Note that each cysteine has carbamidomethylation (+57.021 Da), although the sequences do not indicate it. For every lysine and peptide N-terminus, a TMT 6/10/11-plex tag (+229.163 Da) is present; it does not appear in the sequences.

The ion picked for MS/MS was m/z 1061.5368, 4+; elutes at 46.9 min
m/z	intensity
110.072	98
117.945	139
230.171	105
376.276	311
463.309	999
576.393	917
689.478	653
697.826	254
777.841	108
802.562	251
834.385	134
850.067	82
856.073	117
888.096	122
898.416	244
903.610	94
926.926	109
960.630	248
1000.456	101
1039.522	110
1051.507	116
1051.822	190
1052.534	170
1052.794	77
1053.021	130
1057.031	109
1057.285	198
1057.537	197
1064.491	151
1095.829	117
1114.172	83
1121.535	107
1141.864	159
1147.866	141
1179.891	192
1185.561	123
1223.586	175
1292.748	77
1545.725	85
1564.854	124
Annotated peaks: 376.28 y1 +K, 463.31 y2 +S, 576.39 y3 +I, 689.48 y4 +L, 802.56 y5 +L, 903.61 y6 +T, 960.63 y7 +G, 1292.75 y11, 1564.85 y15, 697.83 b7^2, 777.84 b8^2 +C, 834.39 b9^2 +L, 898.42 b10^2 +Q, 926.93 b11^2 +G, 1000.46 b12^2 +F, 1064.49 b13^2 +Q, 856.07 b17^3, 1114.17 b27^3, 1147.87 b28^3 +T, 1185.56 b29^3 +L, 1057.03 p-H2O^4, 1057.29 p-NH3^4, 110.07 immonium H, 230.17 whole tag, 1057.54 p-NH3^4 iso1
Peptide: KECENCDCLQGFQLTHSLGGGTGSGMGTLLISK
Estimated confidence: very strong
PTMs: only the fixed ones | Mass error: +0.7 ppm | Intensity explained: 75% | Bonds covered: 17 of 32 | From protein: Tubulin beta-3 chain (Tubb3, Q4QRB4) | Protein positions: 122-154 | Protein's organism: Rattus norvegicus | Order not shown by the fragments: K1-D7, L14-S17, G19-T22, G23-M26

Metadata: The analysed material came from Rattus norvegicus. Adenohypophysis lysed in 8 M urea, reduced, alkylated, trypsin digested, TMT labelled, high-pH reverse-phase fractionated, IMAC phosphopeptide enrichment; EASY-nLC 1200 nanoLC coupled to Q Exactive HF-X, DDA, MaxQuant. Sample details: material: adenohypophysis; multiplexed conditions: negative control and GnRH (gonadorelin) treated. The sample was digested using trypsin. These are HCD spectra.